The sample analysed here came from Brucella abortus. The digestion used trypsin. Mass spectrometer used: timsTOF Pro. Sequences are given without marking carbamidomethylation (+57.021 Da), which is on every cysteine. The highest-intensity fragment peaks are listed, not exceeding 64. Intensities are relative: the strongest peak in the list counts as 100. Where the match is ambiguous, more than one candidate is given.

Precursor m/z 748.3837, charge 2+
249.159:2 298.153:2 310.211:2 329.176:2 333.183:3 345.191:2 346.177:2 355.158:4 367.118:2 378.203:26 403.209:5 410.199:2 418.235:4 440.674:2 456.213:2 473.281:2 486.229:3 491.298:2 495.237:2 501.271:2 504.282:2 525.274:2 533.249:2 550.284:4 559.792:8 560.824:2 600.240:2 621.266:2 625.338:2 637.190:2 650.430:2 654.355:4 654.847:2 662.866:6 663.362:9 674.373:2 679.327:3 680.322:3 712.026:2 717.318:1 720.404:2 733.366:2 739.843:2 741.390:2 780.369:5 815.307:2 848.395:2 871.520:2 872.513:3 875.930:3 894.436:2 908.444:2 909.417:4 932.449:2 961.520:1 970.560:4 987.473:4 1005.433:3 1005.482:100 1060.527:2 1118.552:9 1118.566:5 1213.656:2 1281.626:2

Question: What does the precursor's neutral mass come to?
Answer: 1494.753 Da, calculated as (m/z − 1.00728) × 2.

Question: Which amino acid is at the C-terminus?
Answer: Arginine, R.

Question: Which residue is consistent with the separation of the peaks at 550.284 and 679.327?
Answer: With a residue mass of 129.043, glutamate (E) matches the gap of 129.043.

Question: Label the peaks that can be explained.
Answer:
  403.21 y(3)
  550.28 y(4)
  679.33 y(5)
  780.37 y(6)
  908.44 y(7)
  1005.48 y(8)
  1118.57 y(9)
  559.79 y(9)²⁺
  1281.63 y(10)
  378.20 b(3)
  533.25 y(4)-NH3
  987.47 y(8)-H2O
  473.28 b(4)-H2O

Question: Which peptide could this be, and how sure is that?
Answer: {"TLYLPQTEFPMR": 0.99}